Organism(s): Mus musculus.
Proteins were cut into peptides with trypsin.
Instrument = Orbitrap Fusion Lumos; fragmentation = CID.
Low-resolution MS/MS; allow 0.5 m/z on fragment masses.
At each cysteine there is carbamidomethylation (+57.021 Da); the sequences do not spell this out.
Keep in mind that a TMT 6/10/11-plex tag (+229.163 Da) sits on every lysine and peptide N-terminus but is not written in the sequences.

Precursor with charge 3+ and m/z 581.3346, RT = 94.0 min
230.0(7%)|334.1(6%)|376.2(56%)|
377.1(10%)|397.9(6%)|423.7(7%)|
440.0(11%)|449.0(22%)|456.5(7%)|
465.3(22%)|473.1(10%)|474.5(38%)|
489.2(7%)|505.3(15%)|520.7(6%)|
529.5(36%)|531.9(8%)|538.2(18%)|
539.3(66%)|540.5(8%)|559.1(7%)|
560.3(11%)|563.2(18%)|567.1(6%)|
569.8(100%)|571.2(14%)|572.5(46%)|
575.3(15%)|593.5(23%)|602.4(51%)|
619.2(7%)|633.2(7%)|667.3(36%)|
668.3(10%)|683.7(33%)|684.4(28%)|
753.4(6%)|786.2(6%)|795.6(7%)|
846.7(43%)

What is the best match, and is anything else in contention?
ILDFQTQQYK (confident)

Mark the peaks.
334.1 y3^2
376.2 y1
377.1 y1 M+1
423.7 b5^2
449.0 y5^2
465.3 b6-H2O^2
474.5 b6^2
529.5 b7-H2O^2
538.2 b7^2
539.3 y2
571.2 b3
575.3 prec-H2O^3
593.5 b8-H2O^2
602.4 b8^2
667.3 y3
668.3 y3 M+1
683.7 b9^2